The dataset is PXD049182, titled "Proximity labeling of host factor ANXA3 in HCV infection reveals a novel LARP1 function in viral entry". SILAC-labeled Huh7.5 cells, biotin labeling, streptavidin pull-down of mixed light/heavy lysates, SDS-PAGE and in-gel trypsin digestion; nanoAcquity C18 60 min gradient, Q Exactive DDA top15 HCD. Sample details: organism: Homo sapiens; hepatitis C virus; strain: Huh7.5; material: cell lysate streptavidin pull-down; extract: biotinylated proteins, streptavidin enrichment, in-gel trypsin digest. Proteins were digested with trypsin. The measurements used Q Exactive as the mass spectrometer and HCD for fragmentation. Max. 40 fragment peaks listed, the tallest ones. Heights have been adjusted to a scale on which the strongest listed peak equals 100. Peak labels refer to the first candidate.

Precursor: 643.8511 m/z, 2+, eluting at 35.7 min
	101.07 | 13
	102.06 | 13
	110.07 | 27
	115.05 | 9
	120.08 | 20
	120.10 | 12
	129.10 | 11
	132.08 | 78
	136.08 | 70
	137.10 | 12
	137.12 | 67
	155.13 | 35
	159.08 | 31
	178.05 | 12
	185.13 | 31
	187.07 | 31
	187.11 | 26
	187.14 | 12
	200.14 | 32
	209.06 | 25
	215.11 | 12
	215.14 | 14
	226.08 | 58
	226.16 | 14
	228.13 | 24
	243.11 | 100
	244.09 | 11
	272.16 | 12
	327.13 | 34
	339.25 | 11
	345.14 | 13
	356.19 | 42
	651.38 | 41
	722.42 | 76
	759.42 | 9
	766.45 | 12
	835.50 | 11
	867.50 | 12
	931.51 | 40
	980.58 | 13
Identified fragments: 155.13 -> y1; 226.16 -> y2; 339.25 -> y3; 759.42 -> y7; 931.51 -> y9; 243.11 -> b2; 356.19 -> b3; 137.12 -> y1-H2O; 867.50 -> y9-CH4SO; 226.08 -> b2-NH3; 215.11 -> a2; 101.07 -> imm Q
Assignment: NQLTAM(+15.99)SSVLAK(+8.01), probability 99%
Mods: oxidation on M6 and a heavy SILAC label on K12
Elemental formula: C47[13C]6H95N13[15N]2O19S
Calculated mass: 1285.6791 Da
Bond coverage: 6 of 11
Precursor neutral mass: 1285.688 Da